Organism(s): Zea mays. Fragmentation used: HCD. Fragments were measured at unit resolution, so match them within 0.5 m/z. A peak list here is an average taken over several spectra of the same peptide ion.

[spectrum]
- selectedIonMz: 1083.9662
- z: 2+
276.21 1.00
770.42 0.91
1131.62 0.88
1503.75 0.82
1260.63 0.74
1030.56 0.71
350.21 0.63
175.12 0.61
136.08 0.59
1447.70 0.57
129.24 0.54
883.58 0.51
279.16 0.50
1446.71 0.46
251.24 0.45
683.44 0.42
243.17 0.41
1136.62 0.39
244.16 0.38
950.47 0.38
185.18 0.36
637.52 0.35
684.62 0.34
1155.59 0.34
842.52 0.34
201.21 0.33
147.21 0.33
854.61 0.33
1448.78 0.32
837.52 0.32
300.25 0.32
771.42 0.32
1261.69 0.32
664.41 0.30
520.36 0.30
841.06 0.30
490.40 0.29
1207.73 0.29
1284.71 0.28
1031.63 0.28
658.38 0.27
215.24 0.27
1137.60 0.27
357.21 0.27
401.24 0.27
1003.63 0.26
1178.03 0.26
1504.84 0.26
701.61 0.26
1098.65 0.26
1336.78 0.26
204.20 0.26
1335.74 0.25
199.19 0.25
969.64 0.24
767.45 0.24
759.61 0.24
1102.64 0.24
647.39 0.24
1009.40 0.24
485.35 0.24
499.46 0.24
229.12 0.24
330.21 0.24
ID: DYAANEGWETFLSYEDTR
How sure: confident
Mods: none
Elemental formula: C96H131N23O35
Calculated mass: 2165.9178 Da
Matched intensity: 47%
Bond coverage: 13 of 17
Order taken from the database: D1-Y2, A4-E6, E15-D16
Peak assignments:
y2	276.21
y6	770.42
y9	1131.62
y12	1503.75
y10	1260.63
y8	1030.56
b3	350.21
y1	175.12
immonium Y	136.08
y7	883.58
b2	279.16
y11	1446.71
a2	251.24
y5	683.44
y6 13C	771.42
y10 13C	1261.69
b6	664.41
y4	520.36
b11	1284.71
y8 13C	1031.63
y12 13C	1504.84
b6-NH3	647.39